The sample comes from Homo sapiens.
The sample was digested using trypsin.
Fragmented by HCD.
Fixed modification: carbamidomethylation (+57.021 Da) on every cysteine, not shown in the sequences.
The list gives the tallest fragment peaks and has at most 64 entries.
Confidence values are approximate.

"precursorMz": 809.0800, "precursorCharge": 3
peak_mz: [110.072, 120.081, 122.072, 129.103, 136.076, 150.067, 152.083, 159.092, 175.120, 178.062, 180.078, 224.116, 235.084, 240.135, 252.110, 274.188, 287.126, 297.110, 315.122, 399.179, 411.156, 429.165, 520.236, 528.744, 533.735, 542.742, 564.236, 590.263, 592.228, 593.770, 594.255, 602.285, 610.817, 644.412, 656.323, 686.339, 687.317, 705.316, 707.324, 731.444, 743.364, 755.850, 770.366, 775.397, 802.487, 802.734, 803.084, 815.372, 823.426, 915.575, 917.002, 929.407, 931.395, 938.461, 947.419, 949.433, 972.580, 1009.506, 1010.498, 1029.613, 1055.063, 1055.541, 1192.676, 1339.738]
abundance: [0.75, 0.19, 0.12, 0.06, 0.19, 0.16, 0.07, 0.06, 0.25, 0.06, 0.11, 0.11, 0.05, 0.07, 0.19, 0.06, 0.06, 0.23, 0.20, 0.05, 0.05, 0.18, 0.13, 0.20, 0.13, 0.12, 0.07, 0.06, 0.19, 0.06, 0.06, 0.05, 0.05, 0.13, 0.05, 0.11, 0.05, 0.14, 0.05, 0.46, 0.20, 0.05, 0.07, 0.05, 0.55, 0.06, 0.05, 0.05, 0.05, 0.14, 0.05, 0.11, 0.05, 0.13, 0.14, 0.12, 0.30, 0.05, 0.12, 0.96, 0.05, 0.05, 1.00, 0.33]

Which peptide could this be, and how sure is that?
1. (ac)-HHNYLQNHFYGGLASSALVVR	near certain, 99%

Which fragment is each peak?
110.072 is Imm-H, 120.081 is Imm-F, 136.076 is Imm-Y, 150.067 is b2-H2O²⁺, 152.083 is a1, 175.120 is y1, 180.078 is b1, 224.116 is int. HN-CO, 252.110 is int. HN, 274.188 is y2, 399.179 is int. NHF, 594.255 is b4, 644.412 is y6, 707.324 is b5, 731.444 is y7, 755.850 is b12²⁺, 802.487 is y8, 803.084 is precursor-H2O³⁺, 915.575 is y9, 949.433 is b7, 972.580 is y10, 1029.613 is y11, 1055.063 is y19²⁺, 1192.676 is y12, 1339.738 is y13

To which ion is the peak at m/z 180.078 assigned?
m/z: 180.078 | Ion: b1 | Description: the first residue (H), charge 1+

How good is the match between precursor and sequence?
The m/z calculates to 809.0768, so the error is +3.9 ppm.

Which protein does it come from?
Amine oxidase [copper-containing] 2 (AOC2, O75106), residues 437 to 457.

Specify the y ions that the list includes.
y1, y2, y6, y7, y8, y9, y10, y11, y12, y13 and y19.